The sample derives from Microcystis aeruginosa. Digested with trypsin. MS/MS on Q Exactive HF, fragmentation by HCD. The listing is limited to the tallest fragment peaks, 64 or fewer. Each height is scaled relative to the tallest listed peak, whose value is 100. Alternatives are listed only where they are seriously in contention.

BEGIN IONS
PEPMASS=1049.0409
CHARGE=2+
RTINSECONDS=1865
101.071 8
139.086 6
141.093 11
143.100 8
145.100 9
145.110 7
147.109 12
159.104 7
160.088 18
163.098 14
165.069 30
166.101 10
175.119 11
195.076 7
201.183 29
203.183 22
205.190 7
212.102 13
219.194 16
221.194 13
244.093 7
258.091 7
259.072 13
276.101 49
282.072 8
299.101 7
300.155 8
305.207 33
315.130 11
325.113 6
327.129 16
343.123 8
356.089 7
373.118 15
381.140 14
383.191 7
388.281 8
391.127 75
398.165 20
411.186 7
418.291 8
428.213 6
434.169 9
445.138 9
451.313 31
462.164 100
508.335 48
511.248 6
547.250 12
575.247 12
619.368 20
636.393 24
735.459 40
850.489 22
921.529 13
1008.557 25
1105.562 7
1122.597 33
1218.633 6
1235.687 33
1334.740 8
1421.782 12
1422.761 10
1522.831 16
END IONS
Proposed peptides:
* M(ox)QDAITSVINSADVQGK(itraq8)	very strong
Modifications: oxidation on M1 and an iTRAQ 8-plex tag on K17
Formula: C80[13C]7H149N24[15N]O32S
Theoretical neutral mass: 2096.0726 Da
Matched intensity: 67%
Bond coverage: 15 of 16
Protein's organism: Microcystis aeruginosa
Measured neutral mass: 2096.067 Da
Peak labels: {"Imm-Q": 101.071, "b2-CH4SO": 212.102, "QD internal": 244.093, "b2-H2O": 258.091, "b2-NH3": 259.072, "b2": 276.101, "DAI internal": 300.155, "QDA internal": 315.130, "b3-CH4SO": 327.129, "b3-H2O": 373.118, "b3": 391.127, "b4-CH4SO": 398.165, "QDAI internal": 428.213, "a4": 434.169, "b4-NH3": 445.138, "y1": 451.313, "b4": 462.164, "y2": 508.335, "b5-CH4SO": 511.248, "a5": 547.250, "b5": 575.247, "y3-NH3": 619.368, "y3": 636.393, "y4": 735.459, "y5": 850.489, "y6": 921.529, "y7": 1008.557, "y8-NH3": 1105.562, "y8": 1122.597, "y9-NH3": 1218.633, "y9": 1235.687, "y10": 1334.740, "y11": 1421.782, "y12": 1522.831}